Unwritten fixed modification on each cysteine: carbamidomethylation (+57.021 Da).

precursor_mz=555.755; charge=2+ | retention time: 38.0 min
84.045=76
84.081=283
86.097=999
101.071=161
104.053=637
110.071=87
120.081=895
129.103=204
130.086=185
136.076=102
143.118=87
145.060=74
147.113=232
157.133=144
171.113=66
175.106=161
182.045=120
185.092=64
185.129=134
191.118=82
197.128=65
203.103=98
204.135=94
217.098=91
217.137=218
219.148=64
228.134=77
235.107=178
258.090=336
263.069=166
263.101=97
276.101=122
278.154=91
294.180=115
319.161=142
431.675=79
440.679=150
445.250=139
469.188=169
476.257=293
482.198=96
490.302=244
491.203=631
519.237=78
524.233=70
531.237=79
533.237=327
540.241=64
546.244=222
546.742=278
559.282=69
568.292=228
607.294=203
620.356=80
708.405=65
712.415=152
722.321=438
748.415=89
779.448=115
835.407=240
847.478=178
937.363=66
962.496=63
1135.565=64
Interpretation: GSMIDMPTMK
Estimated probability: 99%
Other candidates: none in contention
Modifications: none | Calculated mass: 1109.4919 Da | Bonds covered: 7 of 9 | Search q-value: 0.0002 | Species: Psylliodes chrysocephalus
Matched peaks:
  84.081 K-NH3 immonium
  86.097 L/I immonium
  104.053 M immonium
  129.103 y1-H2O
  130.086 y1-NH3
  145.060 b2
  147.113 y1
  258.090 b3-H2O
  276.101 b3
  278.154 y2
  476.257 y4
  491.203 MIDM internal
  546.742 precursor-H2O^2
  607.294 y5
  722.321 y6
  835.407 y7

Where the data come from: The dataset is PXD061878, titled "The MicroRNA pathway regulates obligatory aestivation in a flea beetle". The sample originates from Psylliodes chrysocephalus. Sample details: material: whole body, adult females (pool of 4). Proteins were cut into peptides with trypsin. The instrument was Q Exactive, and the fragmentation method was HCD.